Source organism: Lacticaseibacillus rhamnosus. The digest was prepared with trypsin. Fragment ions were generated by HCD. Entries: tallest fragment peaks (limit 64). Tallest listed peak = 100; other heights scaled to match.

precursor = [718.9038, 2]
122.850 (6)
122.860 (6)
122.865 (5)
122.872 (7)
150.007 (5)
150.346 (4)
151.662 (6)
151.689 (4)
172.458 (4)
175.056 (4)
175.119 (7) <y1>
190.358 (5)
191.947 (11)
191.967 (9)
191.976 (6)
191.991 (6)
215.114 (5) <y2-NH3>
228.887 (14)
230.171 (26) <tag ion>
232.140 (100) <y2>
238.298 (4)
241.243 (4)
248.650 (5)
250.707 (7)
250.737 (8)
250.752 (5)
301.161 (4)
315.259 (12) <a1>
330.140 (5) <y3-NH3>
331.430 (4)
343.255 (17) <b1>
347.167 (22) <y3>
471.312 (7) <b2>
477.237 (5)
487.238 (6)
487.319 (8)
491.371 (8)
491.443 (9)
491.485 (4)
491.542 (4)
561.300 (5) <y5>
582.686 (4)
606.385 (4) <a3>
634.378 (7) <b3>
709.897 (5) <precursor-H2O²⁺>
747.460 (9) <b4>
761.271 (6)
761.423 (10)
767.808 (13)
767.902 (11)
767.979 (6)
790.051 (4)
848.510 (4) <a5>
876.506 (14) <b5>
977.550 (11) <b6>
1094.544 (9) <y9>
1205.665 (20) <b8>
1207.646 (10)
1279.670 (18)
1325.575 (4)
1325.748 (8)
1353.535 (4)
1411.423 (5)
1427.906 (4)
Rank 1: [TMT6plex]-IQYLETIN[Deamidated]GR [almost certain, 99%]
Molecular formula: C61[13C]4H106N15[15N]O20; Precursor error: +3.9 ppm; Protein: UDP-N-acetylmuramoylalanine--D-glutamate ligase (murD, A0AAX0K3Y9); Position in protein: 316-325; Observed mass: 1435.793 Da